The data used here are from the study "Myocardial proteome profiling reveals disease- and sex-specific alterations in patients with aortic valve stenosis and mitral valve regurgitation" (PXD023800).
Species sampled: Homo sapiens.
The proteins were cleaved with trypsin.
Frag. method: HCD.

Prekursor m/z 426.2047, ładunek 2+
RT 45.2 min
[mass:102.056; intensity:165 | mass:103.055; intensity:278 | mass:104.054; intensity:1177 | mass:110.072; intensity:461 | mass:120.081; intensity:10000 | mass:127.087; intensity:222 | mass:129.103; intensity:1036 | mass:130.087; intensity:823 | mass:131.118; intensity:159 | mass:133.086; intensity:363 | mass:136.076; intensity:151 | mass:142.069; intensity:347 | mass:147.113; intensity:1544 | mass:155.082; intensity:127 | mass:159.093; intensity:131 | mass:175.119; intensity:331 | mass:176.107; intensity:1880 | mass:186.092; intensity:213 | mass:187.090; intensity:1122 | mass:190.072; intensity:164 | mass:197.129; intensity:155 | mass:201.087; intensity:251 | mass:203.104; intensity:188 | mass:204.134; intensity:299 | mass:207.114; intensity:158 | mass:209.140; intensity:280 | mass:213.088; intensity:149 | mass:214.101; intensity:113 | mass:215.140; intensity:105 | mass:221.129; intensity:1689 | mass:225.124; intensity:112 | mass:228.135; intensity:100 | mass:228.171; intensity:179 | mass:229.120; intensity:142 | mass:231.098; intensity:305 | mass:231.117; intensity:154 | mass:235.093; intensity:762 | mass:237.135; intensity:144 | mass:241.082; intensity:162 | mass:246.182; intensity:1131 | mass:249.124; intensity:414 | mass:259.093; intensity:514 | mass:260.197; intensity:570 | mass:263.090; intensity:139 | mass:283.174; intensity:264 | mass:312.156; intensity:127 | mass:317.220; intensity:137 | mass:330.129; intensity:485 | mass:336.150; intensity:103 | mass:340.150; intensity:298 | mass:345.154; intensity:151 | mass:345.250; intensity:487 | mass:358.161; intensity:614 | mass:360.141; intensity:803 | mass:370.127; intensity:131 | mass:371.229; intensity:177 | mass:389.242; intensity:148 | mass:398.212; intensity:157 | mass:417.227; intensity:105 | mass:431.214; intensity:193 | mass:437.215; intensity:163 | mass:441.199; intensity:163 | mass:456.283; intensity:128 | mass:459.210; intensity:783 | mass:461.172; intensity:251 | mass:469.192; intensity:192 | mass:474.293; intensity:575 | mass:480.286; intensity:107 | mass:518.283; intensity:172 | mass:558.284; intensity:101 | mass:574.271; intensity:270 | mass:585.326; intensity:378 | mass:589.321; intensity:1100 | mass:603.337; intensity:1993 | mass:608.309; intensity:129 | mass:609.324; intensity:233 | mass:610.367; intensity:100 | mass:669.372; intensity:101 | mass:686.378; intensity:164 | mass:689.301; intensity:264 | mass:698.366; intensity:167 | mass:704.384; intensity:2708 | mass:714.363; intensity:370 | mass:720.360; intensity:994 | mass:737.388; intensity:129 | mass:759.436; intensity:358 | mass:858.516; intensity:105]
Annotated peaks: 147.11 y_1, 260.20 y_2, 389.24 y_3, 518.28 y_4, 589.32 y_5, 720.36 y_6, 263.09 b_2, 129.10 y_1-18, 130.09 y_1-17, 371.23 y_3-18, 235.09 a_2, 102.06 immonium E, 104.05 immonium M
Potential peptides:
1. MMAEELK (very strong)
Molecular formula: C35H62N8O12S2 | Theoretical neutral mass: 850.3929 Da | Error: +2.3 ppm | Share of listed intensity explained: 19% | Backbone bonds with an ion: 6 of 6 | Precursor neutral mass: 850.395 Da | Peptide ends: one end was not made by the enzyme